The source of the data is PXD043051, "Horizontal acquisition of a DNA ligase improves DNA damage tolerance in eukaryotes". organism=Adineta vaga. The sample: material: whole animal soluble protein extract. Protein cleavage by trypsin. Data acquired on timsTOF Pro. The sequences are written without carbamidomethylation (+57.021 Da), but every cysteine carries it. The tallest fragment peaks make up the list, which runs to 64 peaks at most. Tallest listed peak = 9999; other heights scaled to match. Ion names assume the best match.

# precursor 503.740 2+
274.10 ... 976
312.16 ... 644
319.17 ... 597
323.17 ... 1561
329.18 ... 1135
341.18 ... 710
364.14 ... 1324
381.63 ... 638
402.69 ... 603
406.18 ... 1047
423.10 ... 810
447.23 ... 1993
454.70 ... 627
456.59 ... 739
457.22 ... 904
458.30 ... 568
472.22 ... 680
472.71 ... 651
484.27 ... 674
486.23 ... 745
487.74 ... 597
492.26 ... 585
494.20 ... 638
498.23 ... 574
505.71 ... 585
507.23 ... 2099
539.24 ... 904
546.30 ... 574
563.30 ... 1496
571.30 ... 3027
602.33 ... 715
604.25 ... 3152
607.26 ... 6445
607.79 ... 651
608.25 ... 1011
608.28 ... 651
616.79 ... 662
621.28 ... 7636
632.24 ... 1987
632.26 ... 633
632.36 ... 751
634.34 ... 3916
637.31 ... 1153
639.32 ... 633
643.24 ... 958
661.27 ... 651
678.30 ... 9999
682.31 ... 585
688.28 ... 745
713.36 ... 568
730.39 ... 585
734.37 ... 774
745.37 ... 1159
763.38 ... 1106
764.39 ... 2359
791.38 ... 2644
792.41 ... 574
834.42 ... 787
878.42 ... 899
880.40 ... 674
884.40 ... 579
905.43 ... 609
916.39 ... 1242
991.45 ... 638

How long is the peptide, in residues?
10 residues long.

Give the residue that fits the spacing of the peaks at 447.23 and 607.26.
A difference of 160.03 is observed; it matches cysteine (C) with carbamidomethylation, residue mass 160.03.

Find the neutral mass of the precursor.
1005.465 Da, found by subtracting 1.00728 from the m/z and multiplying the difference by 2.

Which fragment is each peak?
312.16 -> b3-NH3, 319.17 -> y3, 329.18 -> b3, 447.23 -> y5, 607.26 -> y6, 661.27 -> y7-NH3, 678.30 -> y7, 791.38 -> y8, 905.43 -> y9

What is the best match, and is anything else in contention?
TNIACGASGR (almost certain, 99%)

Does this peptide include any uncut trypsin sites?
Missed sites: 0.

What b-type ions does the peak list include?
b3.